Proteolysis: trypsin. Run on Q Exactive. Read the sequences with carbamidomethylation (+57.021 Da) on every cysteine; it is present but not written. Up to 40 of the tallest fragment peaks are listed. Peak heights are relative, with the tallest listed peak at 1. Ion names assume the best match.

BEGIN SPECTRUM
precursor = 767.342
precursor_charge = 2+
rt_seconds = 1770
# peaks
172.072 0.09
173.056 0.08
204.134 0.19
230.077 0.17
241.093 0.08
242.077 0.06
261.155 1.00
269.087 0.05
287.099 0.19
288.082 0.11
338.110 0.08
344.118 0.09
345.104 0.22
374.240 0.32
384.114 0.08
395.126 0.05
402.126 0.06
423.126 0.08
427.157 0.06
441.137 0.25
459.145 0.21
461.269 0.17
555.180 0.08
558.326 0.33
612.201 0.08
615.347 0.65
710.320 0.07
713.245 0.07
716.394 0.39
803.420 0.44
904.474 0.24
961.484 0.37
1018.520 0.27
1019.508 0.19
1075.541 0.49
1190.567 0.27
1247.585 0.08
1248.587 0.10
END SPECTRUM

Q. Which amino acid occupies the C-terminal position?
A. K, lysine.

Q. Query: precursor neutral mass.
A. 1532.669 Da, the result of (m/z minus 1.00728) times 2.

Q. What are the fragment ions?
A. 172.07 [b3]; 173.06 [int GN(deam)]; 204.13 [y2]; 230.08 [int GGN(deam)]; 261.16 [y3]; 269.09 [b4-H2O]; 287.10 [b4]; 288.08 [int N(deam)GD]; 344.12 [b5]; 345.10 [int GN(deam)GD]; 374.24 [y4]; 441.14 [b6-H2O]; 459.15 [b6]; 461.27 [y5]; 555.18 [b8-H2O]; 558.33 [y6]; 612.20 [b9-H2O]; 615.35 [y7]; 710.32 [y17^2]; 713.25 [b10-H2O]; 716.39 [y8]; 803.42 [y9]; 904.47 [y10]; 961.48 [y11]; 1018.52 [y12]; 1075.54 [y13]; 1190.57 [y14]; 1247.59 [y15]; 1248.59 [y15 13C]

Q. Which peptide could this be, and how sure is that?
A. {"GGGN(deam)GDGGGTSTGPSLGGK": "90%"}

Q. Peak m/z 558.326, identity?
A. The ion at m/z 558.326 is y6, corresponding to the last 6 residues (PSLGGK), charge 1+.

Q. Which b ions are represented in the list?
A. b3, b4, b5 and b6.